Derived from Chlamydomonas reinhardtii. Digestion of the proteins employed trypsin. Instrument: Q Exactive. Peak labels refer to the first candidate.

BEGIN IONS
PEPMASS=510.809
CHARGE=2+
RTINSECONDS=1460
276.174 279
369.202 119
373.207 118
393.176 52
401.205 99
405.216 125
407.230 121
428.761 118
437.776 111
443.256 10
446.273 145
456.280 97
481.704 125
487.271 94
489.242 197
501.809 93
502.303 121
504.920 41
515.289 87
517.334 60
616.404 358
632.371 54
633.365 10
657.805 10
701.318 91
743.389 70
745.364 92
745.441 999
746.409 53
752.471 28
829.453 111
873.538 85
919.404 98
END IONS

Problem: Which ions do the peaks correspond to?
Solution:
517.334  y5
616.404  y6
745.441  y7
873.538  y8
276.174  b2
405.216  b3
428.761  y8-NH3^2+
501.809  parent-H2O^2+
502.303  parent-NH3^2+

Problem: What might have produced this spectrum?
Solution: FKEVSALVK
Certainty: 0.95

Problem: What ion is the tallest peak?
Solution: m/z: 745.441 | Ion: y7 | Description: the last 7 residues (EVSALVK), charge 1+

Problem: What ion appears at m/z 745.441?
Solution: mz=745.441; ion=y7; description=the last 7 residues (EVSALVK), charge 1+